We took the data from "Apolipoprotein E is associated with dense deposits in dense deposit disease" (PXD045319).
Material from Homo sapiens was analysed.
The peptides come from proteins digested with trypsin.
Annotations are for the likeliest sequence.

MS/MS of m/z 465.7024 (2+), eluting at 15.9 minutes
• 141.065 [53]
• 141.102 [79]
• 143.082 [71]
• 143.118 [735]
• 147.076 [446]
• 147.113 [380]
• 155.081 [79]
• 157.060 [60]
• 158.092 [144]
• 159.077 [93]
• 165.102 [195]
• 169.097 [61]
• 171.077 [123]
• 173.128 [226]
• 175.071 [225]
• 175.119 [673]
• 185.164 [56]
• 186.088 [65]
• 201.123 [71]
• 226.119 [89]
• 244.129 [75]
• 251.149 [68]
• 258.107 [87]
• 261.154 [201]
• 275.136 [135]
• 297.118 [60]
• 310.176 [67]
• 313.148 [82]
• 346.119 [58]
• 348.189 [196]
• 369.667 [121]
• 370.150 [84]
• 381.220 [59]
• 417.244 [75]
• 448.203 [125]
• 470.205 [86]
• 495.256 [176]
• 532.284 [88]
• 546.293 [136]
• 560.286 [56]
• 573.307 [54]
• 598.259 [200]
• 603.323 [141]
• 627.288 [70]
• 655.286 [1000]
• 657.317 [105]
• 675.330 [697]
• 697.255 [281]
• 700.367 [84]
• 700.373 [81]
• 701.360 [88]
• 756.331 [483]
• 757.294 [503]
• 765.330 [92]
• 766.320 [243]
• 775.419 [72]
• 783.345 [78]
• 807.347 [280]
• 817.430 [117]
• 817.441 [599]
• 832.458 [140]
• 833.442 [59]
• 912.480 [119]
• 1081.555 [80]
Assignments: 147.113 -> y1 | 261.154 -> y2 | 348.189 -> y3 | 495.256 -> y4 | 598.259 -> y5 | 655.286 -> y6 | 756.331 -> y7 | 175.071 -> b2 | 244.129 -> y2-NH3 | 369.667 -> y7-H2O++ | 157.060 -> b2-H2O | 258.107 -> b3-H2O | 147.076 -> a2
Call: SSTGCFSNK
Estimated confidence: very strong
Modified residues: none
Molecular formula: C37H59N11O15S
Intensity explained: 31%
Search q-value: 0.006
From protein: Plakophilin-1 (PKP1, Q13835)
Protein positions: 509-517
Neutral mass: 929.390 Da
Order not fixed by the main ion series: none